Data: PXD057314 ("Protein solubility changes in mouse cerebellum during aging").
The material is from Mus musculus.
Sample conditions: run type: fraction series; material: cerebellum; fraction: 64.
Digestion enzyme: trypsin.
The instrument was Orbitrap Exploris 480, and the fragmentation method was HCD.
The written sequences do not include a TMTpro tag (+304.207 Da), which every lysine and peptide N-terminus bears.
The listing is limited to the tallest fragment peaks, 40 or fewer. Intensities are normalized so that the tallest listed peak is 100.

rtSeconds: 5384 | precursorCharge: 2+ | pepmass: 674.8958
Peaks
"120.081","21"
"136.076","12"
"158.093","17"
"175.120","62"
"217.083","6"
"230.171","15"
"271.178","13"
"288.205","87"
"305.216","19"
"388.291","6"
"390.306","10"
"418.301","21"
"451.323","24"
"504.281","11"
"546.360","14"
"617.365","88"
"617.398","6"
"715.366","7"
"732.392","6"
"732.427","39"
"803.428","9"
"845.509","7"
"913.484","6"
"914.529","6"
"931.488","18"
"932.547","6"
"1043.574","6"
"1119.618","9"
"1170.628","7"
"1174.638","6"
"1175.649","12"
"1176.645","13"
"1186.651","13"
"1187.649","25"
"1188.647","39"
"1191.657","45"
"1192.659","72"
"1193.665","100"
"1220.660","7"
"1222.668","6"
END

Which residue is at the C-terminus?
The residue is arginine (R).

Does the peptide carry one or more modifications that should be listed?
The answer is no.

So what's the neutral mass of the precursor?
Using (m/z − 1.00728) × 2, the mass is 1347.777 Da.

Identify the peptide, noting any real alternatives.
LQADLSELR (confident, 99%)

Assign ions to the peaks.
175.120  y1
288.205  y2
504.281  y4
617.365  y5
732.392  y6
803.428  y7
931.488  y8
418.301  b1
546.360  b2
617.398  b3
732.427  b4
845.509  b5
932.547  b6
158.093  y1-NH3
271.178  y2-NH3
715.366  y6-NH3
913.484  y8-H2O
914.529  b6-H2O
1043.574  b7-H2O
390.306  a1
217.083  internal-SE
305.216  cleaved tag

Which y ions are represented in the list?
y1, y2, y4, y5, y6, y7 and y8.